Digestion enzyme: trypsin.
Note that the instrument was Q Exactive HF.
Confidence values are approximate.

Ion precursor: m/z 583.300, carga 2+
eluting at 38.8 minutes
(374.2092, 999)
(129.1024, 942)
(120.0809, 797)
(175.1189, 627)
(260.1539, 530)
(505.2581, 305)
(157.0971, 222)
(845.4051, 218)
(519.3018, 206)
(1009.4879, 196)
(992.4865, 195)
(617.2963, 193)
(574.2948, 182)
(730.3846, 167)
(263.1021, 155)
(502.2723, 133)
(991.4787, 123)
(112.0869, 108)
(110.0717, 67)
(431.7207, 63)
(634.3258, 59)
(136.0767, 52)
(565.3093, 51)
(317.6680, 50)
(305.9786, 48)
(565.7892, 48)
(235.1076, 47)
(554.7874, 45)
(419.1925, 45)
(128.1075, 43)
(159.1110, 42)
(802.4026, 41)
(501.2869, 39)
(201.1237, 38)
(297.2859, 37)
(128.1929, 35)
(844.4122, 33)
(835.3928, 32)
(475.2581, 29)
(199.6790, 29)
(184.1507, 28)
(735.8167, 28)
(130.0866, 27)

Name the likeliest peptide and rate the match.
GVFDLDSTRR, probability 99%

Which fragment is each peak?
m/z 374.2092: y6²⁺
m/z 129.1024: a2
m/z 120.0809: immonium F
m/z 175.1189: y1
m/z 505.2581: y8²⁺
m/z 157.0971: b2
m/z 845.4051: y7-NH3
m/z 519.3018: y4
m/z 1009.4879: y8
m/z 992.4865: y8-NH3
m/z 617.2963: y5-NH3
m/z 574.2948: parent-H2O²⁺
m/z 730.3846: y6-NH3
m/z 263.1021: internal FD
m/z 502.2723: y4-NH3
m/z 991.4787: b9
m/z 112.0869: immonium R-NH3
m/z 431.7207: y7²⁺
m/z 634.3258: y5
m/z 317.6680: y5²⁺
m/z 235.1076: internal FD-CO
m/z 554.7874: y9²⁺
m/z 419.1925: b4
m/z 501.2869: y4-H2O
m/z 844.4122: y7-H2O
m/z 835.3928: b8
m/z 475.2581: internal VFDL

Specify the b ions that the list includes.
b2, b4, b8 and b9.